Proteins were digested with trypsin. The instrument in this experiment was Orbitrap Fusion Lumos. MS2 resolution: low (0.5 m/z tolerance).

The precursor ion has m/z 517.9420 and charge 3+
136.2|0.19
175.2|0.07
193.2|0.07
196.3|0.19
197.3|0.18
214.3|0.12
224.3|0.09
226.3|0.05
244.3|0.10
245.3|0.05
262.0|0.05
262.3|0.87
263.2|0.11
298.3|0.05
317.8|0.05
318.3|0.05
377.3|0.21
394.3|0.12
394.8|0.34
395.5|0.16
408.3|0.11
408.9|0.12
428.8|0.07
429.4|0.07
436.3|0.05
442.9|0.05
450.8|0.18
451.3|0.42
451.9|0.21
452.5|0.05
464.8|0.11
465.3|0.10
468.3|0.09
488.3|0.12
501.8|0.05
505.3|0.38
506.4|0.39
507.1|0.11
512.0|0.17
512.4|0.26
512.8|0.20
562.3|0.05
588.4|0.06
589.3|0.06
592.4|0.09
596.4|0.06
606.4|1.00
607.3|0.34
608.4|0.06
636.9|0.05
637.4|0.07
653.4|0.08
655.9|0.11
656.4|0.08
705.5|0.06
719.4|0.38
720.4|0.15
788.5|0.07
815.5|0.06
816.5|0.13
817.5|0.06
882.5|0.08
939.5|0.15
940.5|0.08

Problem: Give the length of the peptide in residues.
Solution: The peptide is 13 residues long.

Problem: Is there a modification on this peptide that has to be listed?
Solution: No reportable modification.

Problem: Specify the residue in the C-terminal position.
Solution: The residue is arginine (R).

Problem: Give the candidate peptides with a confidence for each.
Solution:
* QLKDKGYLTQDSR, confident

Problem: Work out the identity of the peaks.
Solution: 175.2 is y1, 262.3 is y2, 377.3 is y3, 505.3 is y4, 606.4 is y5, 719.4 is y6, 882.5 is y7, 939.5 is y8, 655.9 is y11(2+), 488.3 is y4-NH3, 589.3 is y5-NH3, 468.3 is b4-NH3, 596.4 is b5-NH3, 653.4 is b6-NH3, 815.5 is b7-H2O, 816.5 is b7-NH3, 408.3 is b7-H2O(2+), 464.8 is b8-H2O(2+), 636.9 is b11-H2O(2+), 214.3 is a2, 224.3 is b2-H2O or b6(3+), 244.3 is y2-H2O or y4-H2O(2+), 512.4 is precursor-H2O(3+), 136.2 is imm(Y), 607.3 is y5+i, 720.4 is y6+i, 817.5 is b7-NH3+i, 940.5 is y8+i

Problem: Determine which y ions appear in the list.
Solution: y1, y2, y3, y4, y5, y6, y7, y8 and y11.

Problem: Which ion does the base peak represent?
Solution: What appears at m/z 606.4 is y5, namely the last 5 residues (TQDSR), charge 1+.

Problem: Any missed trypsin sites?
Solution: 2 in total, after K3 and K5.